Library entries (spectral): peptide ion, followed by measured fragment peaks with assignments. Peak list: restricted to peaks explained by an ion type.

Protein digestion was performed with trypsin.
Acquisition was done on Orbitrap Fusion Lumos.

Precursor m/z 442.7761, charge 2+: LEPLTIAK
ion at 102.055, 0.06 Imm-E / ion at 129.102, 0.07 y1-H2O
ion at 130.086, 0.04 y1-NH3 / ion at 147.113, 0.09 y1
ion at 183.149, 0.14 internal PL-CO / ion at 200.139, 0.03 y2-H2O
ion at 201.124, 0.02 y2-NH3 / ion at 211.144, 0.13 internal PL
ion at 215.139, 0.63 a2 / ion at 218.150, 0.16 y2
ion at 243.134, 0.17 b2 / ion at 268.166, 0.03 internal TIA-H2O
ion at 286.177, 0.02 internal TIA / ion at 312.192, 0.29 a3
ion at 312.708, 0.02 y6-H2O^2 / ion at 331.235, 0.10 y3
ion at 425.277, 0.09 internal PLTI / ion at 432.282, 0.28 y4
ion at 496.314, 0.07 internal PLTIA / ion at 527.356, 0.02 y5-H2O
ion at 545.367, 0.19 y5 / ion at 624.409, 0.04 y6-H2O
ion at 642.419, 1.00 y6 / ion at 753.451, 0.04 y7-H2O
ion at 771.461, 0.02 y7
Est. probability: 0.99